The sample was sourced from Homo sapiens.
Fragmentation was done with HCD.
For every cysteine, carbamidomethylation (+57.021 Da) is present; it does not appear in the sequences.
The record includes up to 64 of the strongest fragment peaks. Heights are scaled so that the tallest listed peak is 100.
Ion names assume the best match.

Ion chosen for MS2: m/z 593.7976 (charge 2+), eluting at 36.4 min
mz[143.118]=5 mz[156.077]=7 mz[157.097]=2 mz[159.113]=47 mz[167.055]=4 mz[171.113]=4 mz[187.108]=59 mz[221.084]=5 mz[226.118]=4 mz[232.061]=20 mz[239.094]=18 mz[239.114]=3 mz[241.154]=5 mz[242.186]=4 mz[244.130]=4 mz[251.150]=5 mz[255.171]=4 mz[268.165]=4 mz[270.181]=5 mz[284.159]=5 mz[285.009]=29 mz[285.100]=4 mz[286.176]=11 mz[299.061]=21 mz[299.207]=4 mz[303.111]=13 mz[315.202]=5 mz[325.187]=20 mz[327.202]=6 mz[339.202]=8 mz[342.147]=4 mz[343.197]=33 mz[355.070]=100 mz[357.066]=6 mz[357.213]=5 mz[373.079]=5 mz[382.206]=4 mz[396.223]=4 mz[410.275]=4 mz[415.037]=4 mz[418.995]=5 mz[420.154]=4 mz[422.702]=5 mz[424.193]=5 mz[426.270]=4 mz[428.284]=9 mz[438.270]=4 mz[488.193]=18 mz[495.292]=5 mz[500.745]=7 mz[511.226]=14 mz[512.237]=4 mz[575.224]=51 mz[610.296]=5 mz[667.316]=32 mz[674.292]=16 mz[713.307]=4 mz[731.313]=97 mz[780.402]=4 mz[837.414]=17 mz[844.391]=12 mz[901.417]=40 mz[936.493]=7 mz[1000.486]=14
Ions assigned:
156.077 → y1 +H
303.111 → y2 +M(+15.99)
488.193 → y4 +GQ
575.224 → y5 +S
674.292 → y6 +V
731.313 → y7 +G
844.391 → y8 +I
422.702 → y8 2+
901.417 → y9 +G
1000.486 → y10 +V
500.745 → y10 2+
187.108 → b2 +SV
286.176 → b3 +V
343.197 → b4 +G
239.114 → y2-CH4SO
285.100 → y2-H2O
424.193 → y4-CH4SO
511.226 → y5-CH4SO
610.296 → y6-CH4SO
667.316 → y7-CH4SO
713.307 → y7-H2O
780.402 → y8-CH4SO
837.414 → y9-CH4SO
936.493 → y10-CH4SO
268.165 → b3-H2O
325.187 → b4-H2O
438.270 → b5-H2O
495.292 → b6-H2O
159.113 → a2
315.202 → a4
143.118 → internal GI-CO
157.097 → internal VG
171.113 → internal GI
226.118 → internal GVS-H2O
244.130 → internal GVS
270.181 → internal VGI
327.202 → internal VGIG
357.213 → internal IGVS
420.154 → internal SGQM(+15.99)
Putative peptide: SVVGIGVSGQM(+15.99)H
Assignment confidence: 0.99
Competing matches: none
Precursor error: -0.5 ppm
Intensity explained: 68%
Measured neutral mass: 1185.581 Da
Stretches of unproven order: S1-V2, G9-Q10